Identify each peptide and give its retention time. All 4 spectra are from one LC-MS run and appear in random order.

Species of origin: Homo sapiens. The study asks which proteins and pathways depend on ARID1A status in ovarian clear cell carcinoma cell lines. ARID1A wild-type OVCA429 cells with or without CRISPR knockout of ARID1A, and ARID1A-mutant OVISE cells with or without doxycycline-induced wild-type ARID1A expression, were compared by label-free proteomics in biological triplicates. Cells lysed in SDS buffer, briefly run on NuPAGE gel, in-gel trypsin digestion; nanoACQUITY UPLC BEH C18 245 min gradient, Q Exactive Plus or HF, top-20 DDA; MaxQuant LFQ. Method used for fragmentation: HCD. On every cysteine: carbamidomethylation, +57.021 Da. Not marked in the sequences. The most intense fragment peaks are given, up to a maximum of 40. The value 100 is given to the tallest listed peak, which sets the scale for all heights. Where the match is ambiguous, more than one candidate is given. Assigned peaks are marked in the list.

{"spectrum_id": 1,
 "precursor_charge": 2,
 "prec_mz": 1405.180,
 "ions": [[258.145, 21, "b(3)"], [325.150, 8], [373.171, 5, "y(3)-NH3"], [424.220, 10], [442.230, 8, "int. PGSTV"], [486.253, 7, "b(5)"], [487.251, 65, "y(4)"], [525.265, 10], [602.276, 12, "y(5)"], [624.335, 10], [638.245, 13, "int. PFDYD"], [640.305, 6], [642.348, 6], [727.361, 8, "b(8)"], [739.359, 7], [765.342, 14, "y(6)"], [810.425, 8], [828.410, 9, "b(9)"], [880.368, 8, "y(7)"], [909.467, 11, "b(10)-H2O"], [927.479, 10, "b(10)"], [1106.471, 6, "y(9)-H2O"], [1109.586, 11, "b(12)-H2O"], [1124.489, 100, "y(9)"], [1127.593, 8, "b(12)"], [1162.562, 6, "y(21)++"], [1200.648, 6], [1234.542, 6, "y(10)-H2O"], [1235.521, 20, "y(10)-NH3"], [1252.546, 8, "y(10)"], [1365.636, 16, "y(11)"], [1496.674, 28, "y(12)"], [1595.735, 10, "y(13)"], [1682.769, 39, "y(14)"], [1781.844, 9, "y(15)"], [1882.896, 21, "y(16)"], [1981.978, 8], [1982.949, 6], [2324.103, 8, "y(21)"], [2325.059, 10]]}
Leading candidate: SGIIDPGSTVTVSVMLQPFDYDPNEK
Conf.: 0.99
Elution time: 213.7 minutes

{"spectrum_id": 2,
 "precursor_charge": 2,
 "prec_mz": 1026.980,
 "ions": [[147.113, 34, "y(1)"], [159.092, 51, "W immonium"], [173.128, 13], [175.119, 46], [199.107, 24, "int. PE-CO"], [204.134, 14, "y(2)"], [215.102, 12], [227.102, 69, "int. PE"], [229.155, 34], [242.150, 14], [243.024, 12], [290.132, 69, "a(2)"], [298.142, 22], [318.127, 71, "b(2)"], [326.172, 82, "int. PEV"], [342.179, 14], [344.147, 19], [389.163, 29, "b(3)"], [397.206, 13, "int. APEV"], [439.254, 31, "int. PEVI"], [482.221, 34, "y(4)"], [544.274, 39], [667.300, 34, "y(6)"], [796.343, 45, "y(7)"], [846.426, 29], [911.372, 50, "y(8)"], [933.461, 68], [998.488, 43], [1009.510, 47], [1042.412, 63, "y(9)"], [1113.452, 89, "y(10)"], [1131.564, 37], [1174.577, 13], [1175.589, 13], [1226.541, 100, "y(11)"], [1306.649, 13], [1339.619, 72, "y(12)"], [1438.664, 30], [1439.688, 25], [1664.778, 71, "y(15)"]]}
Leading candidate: WMAPEVILAMDEGQYDGK
Conf.: 0.99
Elution time: 190.7 minutes

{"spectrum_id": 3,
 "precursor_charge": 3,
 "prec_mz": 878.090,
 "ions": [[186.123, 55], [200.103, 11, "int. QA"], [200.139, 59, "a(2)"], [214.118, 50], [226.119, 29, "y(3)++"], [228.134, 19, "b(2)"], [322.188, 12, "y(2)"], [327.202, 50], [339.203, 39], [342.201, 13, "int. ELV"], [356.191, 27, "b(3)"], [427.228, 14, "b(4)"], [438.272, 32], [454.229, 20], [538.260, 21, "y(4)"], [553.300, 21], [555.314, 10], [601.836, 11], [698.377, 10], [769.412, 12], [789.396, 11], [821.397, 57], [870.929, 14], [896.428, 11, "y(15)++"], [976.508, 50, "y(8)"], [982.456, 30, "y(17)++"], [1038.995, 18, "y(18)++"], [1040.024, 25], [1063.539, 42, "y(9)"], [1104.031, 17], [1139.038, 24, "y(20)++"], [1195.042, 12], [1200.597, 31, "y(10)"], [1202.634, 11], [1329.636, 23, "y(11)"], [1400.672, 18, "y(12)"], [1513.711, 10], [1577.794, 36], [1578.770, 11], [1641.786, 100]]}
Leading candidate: NLQAELGDYDLAEHSPELVSEFR
Conf.: 0.99
Elution time: 174.0 minutes

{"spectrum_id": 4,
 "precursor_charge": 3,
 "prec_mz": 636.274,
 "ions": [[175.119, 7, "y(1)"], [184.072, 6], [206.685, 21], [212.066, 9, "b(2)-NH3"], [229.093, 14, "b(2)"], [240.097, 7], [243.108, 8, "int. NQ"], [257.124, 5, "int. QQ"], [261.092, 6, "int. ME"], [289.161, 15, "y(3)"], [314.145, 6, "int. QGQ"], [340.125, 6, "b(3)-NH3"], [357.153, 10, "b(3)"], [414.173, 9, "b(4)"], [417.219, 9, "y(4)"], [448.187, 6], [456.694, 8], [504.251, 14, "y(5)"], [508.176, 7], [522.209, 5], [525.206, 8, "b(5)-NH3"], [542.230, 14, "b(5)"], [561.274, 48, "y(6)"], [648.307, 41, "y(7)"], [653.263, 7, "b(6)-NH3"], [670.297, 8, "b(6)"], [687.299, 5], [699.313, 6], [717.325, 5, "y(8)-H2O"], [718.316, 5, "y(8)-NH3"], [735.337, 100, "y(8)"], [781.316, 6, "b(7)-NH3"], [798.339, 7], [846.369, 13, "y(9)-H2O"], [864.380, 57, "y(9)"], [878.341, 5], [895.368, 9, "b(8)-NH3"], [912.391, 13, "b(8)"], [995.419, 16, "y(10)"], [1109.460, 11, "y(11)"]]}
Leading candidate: NNQGQQQNMESSGSQGGR
Conf.: 0.99
Elution time: 30.8 minutes